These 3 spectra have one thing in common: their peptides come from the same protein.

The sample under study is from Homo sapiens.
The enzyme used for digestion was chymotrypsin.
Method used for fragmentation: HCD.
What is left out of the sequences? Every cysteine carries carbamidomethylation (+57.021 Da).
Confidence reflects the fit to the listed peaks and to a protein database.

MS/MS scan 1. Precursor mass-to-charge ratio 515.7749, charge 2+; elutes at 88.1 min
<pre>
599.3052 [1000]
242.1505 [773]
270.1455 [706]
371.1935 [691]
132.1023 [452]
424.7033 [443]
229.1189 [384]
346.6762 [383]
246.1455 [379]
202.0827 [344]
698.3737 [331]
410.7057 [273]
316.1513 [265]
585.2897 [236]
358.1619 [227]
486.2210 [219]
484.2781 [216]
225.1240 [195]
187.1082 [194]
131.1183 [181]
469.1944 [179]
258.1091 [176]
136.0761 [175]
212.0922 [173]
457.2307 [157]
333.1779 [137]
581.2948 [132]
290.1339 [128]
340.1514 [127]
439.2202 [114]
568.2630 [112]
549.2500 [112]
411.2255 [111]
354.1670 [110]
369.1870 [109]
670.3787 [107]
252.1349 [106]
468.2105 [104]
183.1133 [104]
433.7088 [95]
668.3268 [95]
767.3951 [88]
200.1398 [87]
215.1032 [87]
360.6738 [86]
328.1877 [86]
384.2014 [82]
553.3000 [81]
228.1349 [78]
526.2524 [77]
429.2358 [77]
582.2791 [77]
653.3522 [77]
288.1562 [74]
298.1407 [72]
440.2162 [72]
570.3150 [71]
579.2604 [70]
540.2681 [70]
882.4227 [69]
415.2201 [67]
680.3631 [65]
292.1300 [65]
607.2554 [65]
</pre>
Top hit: LQELDVSNL
Estimated probability: 0.99
Assigned peaks: y1 (132.1023), internal VS (187.1082), internal SN (202.0827), internal DV (215.1032), b2-NH3 (225.1240), y2-H2O (228.1349), y2-NH3 (229.1189), b2 (242.1505), y2 (246.1455), internal QE (258.1091), y3-NH3 (316.1513), internal LDV (328.1877), y3 (333.1779), internal ELD-H2O (340.1514), b3-NH3 (354.1670), internal ELD (358.1619), b3 (371.1935), y4-NH3 (415.2201), internal ELDV (457.2307), b4 (484.2781), internal QELD (486.2210), b5-H2O (581.2948), b5-NH3 (582.2791), b5 (599.3052), a6 (670.3787), b6-H2O (680.3631), b6 (698.3737), b7-H2O (767.3951), b8-NH3 (882.4227)

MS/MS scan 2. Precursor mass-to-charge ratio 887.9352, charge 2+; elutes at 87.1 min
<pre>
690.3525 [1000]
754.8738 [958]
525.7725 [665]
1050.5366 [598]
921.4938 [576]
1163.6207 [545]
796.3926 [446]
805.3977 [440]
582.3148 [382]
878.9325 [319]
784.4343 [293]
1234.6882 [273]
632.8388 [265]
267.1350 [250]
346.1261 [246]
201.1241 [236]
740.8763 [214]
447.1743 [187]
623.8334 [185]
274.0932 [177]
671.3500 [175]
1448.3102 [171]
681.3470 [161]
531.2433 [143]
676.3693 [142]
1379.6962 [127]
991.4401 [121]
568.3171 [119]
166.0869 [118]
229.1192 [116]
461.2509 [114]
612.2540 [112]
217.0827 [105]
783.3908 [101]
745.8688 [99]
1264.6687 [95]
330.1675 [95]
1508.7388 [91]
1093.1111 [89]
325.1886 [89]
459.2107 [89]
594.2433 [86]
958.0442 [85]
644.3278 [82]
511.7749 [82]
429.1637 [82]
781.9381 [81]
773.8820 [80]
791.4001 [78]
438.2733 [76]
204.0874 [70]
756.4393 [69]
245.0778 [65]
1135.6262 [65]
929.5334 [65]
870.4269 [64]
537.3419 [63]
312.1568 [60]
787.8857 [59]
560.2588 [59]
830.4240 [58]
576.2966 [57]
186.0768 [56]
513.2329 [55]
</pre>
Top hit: DLTANRLHEITN[Deamidated]ETF
Estimated probability: 0.99
Assigned peaks: y1 (166.0869), a2 (201.1241), internal TN[Deamidated] (217.0827), b2 (229.1192), internal N[Deamidated]E (245.0778), y2 (267.1350), b3-H2O (312.1568), b3 (330.1675), internal TN[Deamidated]E (346.1261), internal TN[Deamidated]ET (447.1743), internal EITN[Deamidated] (459.2107), b8^2 (461.2509), b9^2 (525.7725), b10^2 (582.3148), y5-H2O (594.2433), y5 (612.2540), b11-H2O^2 (623.8334), b11^2 (632.8388), b6 (671.3500), b12-H2O^2 (681.3470), b12^2 (690.3525), b13-H2O^2 (745.8688), b13^2 (754.8738), a7 (756.4393), y13^2 (773.8820), b7 (784.4343), b14-H2O^2 (796.3926), b14^2 (805.3977), y14^2 (830.4240), prec-H2O^2 (878.9325), b8 (921.4938), y8 (991.4401), b9 (1050.5366), a10 (1135.6262), b10 (1163.6207), b11 (1264.6687), b12 (1379.6962), b13 (1508.7388)

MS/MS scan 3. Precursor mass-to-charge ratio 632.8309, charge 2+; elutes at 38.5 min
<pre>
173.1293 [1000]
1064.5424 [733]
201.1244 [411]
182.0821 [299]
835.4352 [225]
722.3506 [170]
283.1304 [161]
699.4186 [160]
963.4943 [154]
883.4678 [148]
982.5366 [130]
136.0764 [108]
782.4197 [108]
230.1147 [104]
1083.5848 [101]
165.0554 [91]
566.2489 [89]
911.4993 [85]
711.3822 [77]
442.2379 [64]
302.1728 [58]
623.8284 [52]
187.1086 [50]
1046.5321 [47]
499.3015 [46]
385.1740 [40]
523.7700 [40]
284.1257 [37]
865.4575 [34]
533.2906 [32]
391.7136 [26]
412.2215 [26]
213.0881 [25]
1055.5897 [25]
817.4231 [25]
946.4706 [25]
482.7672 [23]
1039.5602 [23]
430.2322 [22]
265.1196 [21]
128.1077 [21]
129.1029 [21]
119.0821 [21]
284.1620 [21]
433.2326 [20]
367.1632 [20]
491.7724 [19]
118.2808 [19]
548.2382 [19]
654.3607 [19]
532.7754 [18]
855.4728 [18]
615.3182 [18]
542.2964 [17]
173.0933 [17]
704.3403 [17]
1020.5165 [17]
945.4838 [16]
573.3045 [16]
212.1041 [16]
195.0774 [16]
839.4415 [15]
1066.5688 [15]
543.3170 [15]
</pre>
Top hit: TVTQLRPN[Deamidated]ATY
Estimated probability: 0.95
Assigned peaks: imm(Y) (136.0764), internal AT (173.0933), a2 (173.1293), y1 (182.0821), b2 (201.1244), internal TQ-H2O (212.1041), internal PN[Deamidated] (213.0881), internal TQ (230.1147), y2-H2O (265.1196), y2 (283.1304), internal PN[Deamidated]A (284.1257), b3-H2O (284.1620), b3 (302.1728), internal PN[Deamidated]AT (385.1740), b4-H2O (412.2215), b4 (430.2322), b9-H2O^2 (482.7672), b9^2 (491.7724), internal TQLR (499.3015), y9-H2O^2 (523.7700), y9^2 (532.7754), b10-H2O^2 (533.2906), b10^2 (542.2964), b5 (543.3170), y5-H2O (548.2382), y5 (566.2489), y10-H2O^2 (573.3045), prec-H2O^2 (623.8284), b6 (699.4186), y6-H2O (704.3403), y6 (722.3506), y7-H2O (817.4231), y7 (835.4352), b8 (911.4993), y8-H2O (945.4838), y8-NH3 (946.4706), y8 (963.4943), b9 (982.5366), y9-H2O (1046.5321), a10 (1055.5897), y9 (1064.5424), b10 (1083.5848)

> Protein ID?
Vasorin (VASN, Q6EMK4).

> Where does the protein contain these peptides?
DLTANRLHEITNETF (106-120), LQELDVSNL (266-274), TVTQLRPNATY (521-531).

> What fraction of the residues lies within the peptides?
35 of 673 residues, which is 5%.